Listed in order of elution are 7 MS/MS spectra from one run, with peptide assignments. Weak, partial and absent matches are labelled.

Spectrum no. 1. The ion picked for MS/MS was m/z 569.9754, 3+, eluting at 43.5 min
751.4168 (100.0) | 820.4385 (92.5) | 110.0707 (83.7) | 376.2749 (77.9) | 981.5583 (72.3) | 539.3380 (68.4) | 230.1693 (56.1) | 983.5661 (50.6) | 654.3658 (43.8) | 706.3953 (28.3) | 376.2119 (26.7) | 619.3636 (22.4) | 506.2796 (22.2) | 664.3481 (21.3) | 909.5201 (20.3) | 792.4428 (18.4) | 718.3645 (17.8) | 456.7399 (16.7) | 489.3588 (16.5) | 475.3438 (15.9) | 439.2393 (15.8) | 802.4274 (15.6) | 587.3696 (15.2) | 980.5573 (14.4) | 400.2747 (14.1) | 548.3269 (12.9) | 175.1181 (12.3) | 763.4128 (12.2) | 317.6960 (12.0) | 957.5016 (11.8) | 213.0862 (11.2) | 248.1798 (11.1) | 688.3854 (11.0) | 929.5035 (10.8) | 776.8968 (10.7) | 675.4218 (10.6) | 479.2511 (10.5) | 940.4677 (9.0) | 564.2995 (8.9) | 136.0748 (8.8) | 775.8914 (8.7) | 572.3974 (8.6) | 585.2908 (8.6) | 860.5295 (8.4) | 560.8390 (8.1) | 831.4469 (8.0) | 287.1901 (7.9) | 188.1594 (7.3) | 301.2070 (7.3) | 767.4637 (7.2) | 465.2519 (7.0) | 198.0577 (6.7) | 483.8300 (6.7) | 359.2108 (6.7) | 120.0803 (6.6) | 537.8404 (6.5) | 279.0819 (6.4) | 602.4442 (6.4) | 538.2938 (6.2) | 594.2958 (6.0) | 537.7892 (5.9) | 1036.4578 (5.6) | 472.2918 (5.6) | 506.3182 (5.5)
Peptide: [TMT6plex]-EFISNHPDYK[TMT6plex] (near certain, 99%)
Calculated mass: 1706.9034 Da
Backbone bonds with an ion: 9 of 9
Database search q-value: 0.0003
Measured neutral mass: 1706.904 Da
Assignments:
110.0707	imm(H)
120.0803	imm(F)
136.0748	imm(Y)
213.0862	internal PD
230.1693	intact tag
359.2108	b1
376.2119	y4++
376.2749	y1
479.2511	b6++
506.2796	b2
539.3380	y2
564.2995	p-NH3+++
585.2908	b8++
619.3636	b3
654.3658	y3
688.3854	b4-H2O
706.3953	b4
751.4168	y4
792.4428	a5
802.4274	b5-H2O
820.4385	b5
929.5035	a6
940.4677	b6-NH3
957.5016	b6

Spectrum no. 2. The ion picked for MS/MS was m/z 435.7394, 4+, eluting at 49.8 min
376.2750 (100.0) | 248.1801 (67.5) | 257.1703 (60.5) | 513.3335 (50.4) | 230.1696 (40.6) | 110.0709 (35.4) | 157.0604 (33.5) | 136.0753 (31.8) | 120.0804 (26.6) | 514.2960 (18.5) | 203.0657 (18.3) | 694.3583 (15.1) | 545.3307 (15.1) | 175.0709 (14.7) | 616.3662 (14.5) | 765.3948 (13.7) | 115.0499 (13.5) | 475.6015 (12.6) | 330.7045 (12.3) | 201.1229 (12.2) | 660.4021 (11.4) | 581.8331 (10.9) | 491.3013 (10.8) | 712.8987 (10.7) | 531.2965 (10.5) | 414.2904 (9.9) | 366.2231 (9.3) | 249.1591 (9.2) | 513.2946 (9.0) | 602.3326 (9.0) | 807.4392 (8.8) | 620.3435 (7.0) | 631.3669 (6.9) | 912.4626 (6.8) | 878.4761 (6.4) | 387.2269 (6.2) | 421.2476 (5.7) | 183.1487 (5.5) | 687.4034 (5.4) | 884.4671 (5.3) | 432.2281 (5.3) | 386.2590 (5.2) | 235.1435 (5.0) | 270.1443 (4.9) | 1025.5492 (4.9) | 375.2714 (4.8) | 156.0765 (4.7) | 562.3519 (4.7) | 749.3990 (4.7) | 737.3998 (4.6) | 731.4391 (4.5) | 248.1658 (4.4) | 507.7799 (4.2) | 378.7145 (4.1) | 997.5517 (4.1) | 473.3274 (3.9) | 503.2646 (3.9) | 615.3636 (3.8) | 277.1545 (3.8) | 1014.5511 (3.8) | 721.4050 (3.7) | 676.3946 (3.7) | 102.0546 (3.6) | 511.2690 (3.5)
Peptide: [TMT6plex]-SDLYVSDAFHK[TMT6plex] (near certain, 99%)
Calculated mass: 1738.9296 Da
Backbone bonds with an ion: 6 of 10
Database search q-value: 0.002
Measured neutral mass: 1738.928 Da
Assignments:
110.0709	imm(H)
120.0804	imm(F)
136.0753	imm(Y)
175.0709	internal SD-CO
203.0657	internal SD
230.1696	intact tag
249.1591	internal LY-CO
257.1703	y2++
277.1545	internal LY
330.7045	y3++
366.2231	y4++
376.2750	y1
432.2281	b2
507.7799	y7-H2O++
513.3335	y2
660.4021	y3
731.4391	y4
807.4392	b5
1014.5511	y7-H2O

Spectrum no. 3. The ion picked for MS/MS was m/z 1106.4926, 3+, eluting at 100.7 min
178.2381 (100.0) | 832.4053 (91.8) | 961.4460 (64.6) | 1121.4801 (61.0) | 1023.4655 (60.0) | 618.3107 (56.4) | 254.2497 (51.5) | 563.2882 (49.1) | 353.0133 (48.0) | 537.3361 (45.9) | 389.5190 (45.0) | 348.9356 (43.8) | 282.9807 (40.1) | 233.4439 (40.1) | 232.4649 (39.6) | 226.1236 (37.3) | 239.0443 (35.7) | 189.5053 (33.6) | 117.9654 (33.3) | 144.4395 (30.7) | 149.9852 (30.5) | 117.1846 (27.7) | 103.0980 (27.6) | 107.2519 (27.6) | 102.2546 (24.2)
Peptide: [TMT6plex]-C[Carbamidomethyl]IDVDEC[Carbamidomethyl]AAPSEPC[Carbamidomethyl]GPGHLC[Carbamidomethyl]VNSPGSFR (toss-up, 60%)
Measured neutral mass: 3316.456 Da
Assignments:
563.2882	y5
618.3107	b3
832.4053	b5
961.4460	b6
1023.4655	y9
1121.4801	b7

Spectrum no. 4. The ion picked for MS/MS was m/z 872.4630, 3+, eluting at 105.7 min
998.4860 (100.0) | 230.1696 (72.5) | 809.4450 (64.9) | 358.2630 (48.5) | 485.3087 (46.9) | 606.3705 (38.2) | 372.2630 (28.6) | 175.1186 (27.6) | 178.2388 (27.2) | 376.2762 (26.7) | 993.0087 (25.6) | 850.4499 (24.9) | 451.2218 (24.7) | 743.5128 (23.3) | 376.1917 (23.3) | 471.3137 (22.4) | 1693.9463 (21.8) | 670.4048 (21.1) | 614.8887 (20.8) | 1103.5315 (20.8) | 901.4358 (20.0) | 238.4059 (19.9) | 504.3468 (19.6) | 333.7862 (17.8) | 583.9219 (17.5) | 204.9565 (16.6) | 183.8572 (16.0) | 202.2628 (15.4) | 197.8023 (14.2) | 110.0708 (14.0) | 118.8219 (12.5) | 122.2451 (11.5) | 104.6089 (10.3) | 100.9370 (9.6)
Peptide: [TMT6plex]-K[TMT6plex]GVPELEQYDPPELADGSGR (very likely, 90%)
Calculated mass: 2614.3644 Da
Backbone bonds with an ion: 8 of 19
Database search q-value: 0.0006
Measured neutral mass: 2614.367 Da
Assignments:
175.1186	y1
230.1696	intact tag
372.2630	b3++
376.1917	y4
451.2218	y9++
485.3087	b5++
606.3705	b7++
670.4048	b8++
743.5128	b3
809.4450	b10++
901.4358	y9
998.4860	y10

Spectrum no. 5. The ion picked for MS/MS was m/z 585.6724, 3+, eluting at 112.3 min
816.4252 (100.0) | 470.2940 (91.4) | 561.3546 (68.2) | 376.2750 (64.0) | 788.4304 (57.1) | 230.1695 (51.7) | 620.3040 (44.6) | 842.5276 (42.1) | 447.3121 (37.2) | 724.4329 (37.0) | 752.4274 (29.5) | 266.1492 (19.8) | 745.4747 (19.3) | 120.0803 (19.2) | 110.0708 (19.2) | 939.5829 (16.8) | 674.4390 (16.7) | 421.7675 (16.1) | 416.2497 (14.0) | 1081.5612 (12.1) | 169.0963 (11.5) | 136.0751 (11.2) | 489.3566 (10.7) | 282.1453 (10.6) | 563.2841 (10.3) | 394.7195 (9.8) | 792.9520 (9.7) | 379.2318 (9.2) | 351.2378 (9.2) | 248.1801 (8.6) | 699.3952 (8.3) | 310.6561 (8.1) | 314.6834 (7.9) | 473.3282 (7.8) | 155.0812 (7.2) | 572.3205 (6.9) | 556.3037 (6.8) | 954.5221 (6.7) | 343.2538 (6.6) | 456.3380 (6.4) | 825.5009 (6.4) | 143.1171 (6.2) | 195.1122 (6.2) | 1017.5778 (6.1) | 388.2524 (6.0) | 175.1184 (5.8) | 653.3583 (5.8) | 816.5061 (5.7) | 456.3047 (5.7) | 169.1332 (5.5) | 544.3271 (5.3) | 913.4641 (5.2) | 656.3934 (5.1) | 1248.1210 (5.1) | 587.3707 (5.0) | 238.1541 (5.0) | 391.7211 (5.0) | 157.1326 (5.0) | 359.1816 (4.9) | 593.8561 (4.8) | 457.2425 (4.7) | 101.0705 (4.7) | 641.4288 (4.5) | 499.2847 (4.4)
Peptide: [TMT6plex]-WM[Oxidation]GPVPPAINAK[TMT6plex] (near certain, 99%)
Calculated mass: 1753.9955 Da
Backbone bonds with an ion: 10 of 11
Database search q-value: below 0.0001
Measured neutral mass: 1753.995 Da
Assignments:
155.0812	internal GP
169.0963	internal PA
195.1122	internal PP
230.1695	intact tag
266.1492	internal PPA
376.2750	y1
379.2318	internal PPAI
388.2524	a1
416.2497	b1
421.7675	y6++
447.3121	y2
470.2940	y7++
499.2847	b2-CH4SO
544.3271	y3-NH3
556.3037	b3-CH4SO
561.3546	y3
563.2841	b2
620.3040	b3
653.3583	b4-CH4SO
674.4390	y4
745.4747	y5
752.4274	b5-CH4SO
788.4304	a5
816.4252	b5
825.5009	y6-NH3
842.5276	y6
939.5829	y7
1081.5612	b8

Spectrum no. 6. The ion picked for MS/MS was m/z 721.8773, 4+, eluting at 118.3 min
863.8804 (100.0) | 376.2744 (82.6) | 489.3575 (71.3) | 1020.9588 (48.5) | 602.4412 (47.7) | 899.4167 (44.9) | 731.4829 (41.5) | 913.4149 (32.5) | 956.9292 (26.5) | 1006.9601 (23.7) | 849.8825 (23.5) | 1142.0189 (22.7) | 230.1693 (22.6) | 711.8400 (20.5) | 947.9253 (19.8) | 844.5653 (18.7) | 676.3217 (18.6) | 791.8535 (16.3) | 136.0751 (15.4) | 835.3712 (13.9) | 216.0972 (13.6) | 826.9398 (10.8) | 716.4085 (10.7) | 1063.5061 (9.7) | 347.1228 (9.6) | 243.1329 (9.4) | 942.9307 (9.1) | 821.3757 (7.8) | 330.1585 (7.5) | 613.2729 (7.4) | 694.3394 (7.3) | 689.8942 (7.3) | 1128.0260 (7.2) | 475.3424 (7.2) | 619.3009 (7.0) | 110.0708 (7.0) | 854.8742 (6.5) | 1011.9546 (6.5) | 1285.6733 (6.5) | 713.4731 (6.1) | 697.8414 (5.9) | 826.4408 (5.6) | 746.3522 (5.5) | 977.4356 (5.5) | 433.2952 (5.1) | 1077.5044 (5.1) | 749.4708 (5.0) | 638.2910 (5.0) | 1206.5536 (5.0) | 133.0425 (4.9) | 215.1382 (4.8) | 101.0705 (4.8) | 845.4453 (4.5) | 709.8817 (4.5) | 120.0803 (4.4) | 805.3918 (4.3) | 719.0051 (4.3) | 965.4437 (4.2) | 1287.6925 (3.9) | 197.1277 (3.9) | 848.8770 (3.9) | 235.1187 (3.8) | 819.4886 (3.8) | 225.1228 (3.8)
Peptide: [Acetyl]-MRPGEERPLEGGAC[Carbamidomethyl]SGVSQLELLK[TMT6plex] (near certain, 99%)
Calculated mass: 2883.4786 Da
Backbone bonds with an ion: 15 of 23
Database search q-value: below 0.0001
Measured neutral mass: 2883.480 Da
Assignments:
101.0705	imm(Q)
133.0425	imm(C(cam))
215.1382	internal LE-CO
216.0972	internal SQ
225.1228	internal LE-H2O
230.1693	intact tag
243.1329	internal LE
330.1585	b2
376.2744	y1
489.3575	y2
602.4412	y3
613.2729	b5
619.3009	b10++
638.2910	b18+++
676.3217	b12++
711.8400	b13++
713.4731	y4-H2O
731.4829	y4
791.8535	b14++
835.3712	b15++
844.5653	y5
854.8742	b16-H2O++
863.8804	b16++
913.4149	b17++
947.9253	b18-H2O++
956.9292	b18++
1011.9546	b19-H2O++
1020.9588	b19++
1077.5044	b20++
1142.0189	b21++

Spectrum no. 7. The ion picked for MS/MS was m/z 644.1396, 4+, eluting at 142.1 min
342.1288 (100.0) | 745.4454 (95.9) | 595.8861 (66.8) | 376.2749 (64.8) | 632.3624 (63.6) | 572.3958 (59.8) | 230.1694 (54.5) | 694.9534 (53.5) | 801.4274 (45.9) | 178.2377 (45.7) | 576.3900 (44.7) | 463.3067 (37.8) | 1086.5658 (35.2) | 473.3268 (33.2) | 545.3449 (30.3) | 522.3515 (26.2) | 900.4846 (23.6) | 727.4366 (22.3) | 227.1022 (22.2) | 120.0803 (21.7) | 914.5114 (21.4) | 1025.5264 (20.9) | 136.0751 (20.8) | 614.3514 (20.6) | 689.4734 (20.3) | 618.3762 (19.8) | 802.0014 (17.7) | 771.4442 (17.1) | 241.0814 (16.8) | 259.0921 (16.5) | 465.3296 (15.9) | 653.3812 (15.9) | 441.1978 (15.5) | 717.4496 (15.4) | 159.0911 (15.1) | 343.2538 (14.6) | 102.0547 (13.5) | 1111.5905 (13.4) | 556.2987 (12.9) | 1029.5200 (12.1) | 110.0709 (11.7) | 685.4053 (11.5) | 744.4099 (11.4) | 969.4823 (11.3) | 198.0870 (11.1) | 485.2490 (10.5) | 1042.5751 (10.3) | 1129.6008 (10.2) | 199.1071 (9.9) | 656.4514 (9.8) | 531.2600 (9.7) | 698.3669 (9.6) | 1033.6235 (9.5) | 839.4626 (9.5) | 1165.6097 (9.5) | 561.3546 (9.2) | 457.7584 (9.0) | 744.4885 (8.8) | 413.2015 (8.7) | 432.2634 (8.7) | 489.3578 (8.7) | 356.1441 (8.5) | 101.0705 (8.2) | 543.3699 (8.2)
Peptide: [TMT6plex]-IMASLPEDVVVFNK[TMT6plex]PVK[TMT6plex] (near certain, 99%)
Calculated mass: 2572.5271 Da
Backbone bonds with an ion: 11 of 16
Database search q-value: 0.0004
Measured neutral mass: 2572.529 Da
Assignments:
102.0547	imm(E)
120.0803	imm(F)
230.1694	intact tag
342.1288	internal PED
343.2538	b1
376.2749	y1
441.1978	internal PEDV
465.3296	y4++
522.3515	y5++
572.3958	y3
595.8861	y6++
614.3514	b4-H2O
632.3624	b4
694.9534	y8++
717.4496	a5
727.4366	b5-H2O
744.4885	y9++
745.4454	b5
802.0014	y10++
1086.5658	b8
Likely also present: [TMT6plex]-LSENAGIQSLLLSK[TMT6plex] (3+), giving y2 463.3067, y3 576.3900, y4 689.4734, b5 744.4099, b6 801.4274, b7 914.5114, b8 1042.5751, b9 1129.6008

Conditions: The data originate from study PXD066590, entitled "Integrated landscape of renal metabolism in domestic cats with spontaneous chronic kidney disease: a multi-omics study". The biological source of the sample is Felis catus. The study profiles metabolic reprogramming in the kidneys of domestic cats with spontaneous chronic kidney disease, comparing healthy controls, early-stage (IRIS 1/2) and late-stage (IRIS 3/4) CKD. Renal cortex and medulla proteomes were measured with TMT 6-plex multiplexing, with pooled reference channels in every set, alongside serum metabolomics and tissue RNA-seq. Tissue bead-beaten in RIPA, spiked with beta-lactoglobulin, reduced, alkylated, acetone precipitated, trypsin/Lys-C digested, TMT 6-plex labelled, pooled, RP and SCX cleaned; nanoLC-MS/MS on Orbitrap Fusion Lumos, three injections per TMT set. The sample: material: kidney cortex. Proteolysis was carried out with trypsin. Acquisition was done on Orbitrap Fusion Lumos.